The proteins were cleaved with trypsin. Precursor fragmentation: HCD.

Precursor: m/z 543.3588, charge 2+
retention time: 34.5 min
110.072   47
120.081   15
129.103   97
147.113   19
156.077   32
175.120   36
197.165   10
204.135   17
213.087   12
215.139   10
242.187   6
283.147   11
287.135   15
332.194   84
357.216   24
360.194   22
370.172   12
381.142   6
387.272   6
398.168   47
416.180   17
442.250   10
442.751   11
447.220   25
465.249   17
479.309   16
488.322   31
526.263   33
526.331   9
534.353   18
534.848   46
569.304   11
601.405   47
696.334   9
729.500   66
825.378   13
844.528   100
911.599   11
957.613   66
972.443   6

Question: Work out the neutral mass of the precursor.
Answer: 1084.703 Da, obtained as 2 × (m/z − 1.00728).

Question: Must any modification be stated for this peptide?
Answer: No, nothing to report.

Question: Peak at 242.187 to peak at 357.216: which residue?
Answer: The peaks are 115.029 apart, matching aspartate (D) with residue mass 115.027.

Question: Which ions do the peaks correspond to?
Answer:
175.12  y(1)
215.14  int LT
242.19  b(2)
357.22  b(3)
387.27  y(3)
479.31  y(8)^2
488.32  y(4)
534.35  precursor-18^2
534.85  precursor-17^2
601.41  y(5)
729.50  y(6)
844.53  y(7)
911.60  b(8)
957.61  y(8)

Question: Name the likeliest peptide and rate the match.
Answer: {"KLDKLTVLR": "99%"}

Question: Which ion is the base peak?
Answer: m/z 844.528 is identified as y(7), representing the last 7 residues (DKLTVLR), charge 1+.

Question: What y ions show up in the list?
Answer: y1, y3, y4, y5, y6, y7 and y8.

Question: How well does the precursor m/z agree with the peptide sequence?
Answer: Theory gives m/z 543.3557; the error is then +5.7 ppm.